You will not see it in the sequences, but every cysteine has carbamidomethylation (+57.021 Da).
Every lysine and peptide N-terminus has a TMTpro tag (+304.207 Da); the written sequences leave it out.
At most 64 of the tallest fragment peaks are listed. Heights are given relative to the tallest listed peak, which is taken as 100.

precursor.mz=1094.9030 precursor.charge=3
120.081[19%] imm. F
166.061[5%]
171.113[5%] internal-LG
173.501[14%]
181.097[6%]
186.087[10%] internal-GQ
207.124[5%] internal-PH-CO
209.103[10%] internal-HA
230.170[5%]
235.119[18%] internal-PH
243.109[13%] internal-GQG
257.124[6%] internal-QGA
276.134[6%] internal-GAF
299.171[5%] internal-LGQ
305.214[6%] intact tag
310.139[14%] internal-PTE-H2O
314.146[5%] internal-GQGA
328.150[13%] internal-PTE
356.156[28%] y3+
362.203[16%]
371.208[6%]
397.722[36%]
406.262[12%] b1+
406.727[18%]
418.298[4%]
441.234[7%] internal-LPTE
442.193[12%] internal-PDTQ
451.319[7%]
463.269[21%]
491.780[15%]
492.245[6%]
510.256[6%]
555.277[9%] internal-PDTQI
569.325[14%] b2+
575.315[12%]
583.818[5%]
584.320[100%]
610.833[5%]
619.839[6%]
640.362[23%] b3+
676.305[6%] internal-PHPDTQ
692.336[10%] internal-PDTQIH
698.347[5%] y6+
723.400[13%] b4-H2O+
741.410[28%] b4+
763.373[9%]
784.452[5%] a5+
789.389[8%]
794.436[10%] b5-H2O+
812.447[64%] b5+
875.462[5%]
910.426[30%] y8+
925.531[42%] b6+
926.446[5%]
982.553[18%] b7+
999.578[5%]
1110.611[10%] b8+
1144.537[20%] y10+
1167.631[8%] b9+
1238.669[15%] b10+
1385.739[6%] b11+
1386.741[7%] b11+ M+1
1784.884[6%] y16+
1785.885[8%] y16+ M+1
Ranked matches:
- TYATALGQGAFLPTELSLPHPDTQIHAE [99%]
Modified residues: only the fixed ones
Theoretical neutral mass: 3281.6893 Da
Explained intensity: 63%
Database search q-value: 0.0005
Precursor neutral mass: 3281.687 Da
Residues the ladder does not order: P13-L18, P19-H20, P21-D22, T23-I25, H26-E28

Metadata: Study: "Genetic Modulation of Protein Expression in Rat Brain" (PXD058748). The sample derives from Rattus norvegicus. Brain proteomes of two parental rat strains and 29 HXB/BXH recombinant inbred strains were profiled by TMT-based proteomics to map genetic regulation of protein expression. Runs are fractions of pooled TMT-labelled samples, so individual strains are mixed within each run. Sample details: material: whole brain. The digestion used trypsin. Mass spectrometer: Orbitrap Fusion. Fragmentation method: HCD.